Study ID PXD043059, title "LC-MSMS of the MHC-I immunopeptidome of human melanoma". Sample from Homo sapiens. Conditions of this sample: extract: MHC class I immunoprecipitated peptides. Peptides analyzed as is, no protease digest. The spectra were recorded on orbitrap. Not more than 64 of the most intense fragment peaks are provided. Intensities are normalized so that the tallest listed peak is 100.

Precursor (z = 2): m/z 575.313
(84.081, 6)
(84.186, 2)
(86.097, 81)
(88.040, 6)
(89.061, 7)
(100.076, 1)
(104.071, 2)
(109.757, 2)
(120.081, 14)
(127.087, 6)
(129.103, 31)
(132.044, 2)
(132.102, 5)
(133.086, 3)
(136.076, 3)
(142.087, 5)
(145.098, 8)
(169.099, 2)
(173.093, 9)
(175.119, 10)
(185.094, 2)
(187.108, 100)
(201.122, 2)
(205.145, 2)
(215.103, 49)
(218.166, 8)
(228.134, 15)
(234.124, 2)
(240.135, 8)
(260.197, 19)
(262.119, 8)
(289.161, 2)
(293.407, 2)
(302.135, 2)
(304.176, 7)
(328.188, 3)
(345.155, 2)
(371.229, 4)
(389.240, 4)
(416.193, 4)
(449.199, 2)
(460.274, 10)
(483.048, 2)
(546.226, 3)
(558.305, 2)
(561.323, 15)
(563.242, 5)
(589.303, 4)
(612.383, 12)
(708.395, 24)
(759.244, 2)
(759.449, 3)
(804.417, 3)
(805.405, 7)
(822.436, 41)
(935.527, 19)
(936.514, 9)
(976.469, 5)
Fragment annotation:
- Imm-K-NH3, 84.081
- Imm-L/I, 86.097
- a1, 88.040
- Imm-F, 120.081
- y1, 132.102
- TA-CO internal, 145.098
- TA internal, 173.093
- a2, 187.108
- b2, 215.103
- IN internal, 228.134
- NF-CO internal, 234.124
- y2, 260.197
- NF internal, 262.119
- TAE internal, 302.135
- b3, 328.188
- y3-H2O, 371.229
- y3, 389.240
- y4, 460.274
- y5, 561.323
- b5, 589.303
- y6, 708.395
- y7-H2O, 804.417
- y7-NH3, 805.405
- y7, 822.436
- y8, 935.527
Top candidate: DVINFTAEKL
Est. probability: 0.99
Alternatives: n/a
Backbone bonds with an ion: 8 of 9
Source protein: Molybdopterin synthase catalytic subunit (MOCS2, O96007)
Residues the ladder does not order: D1-V2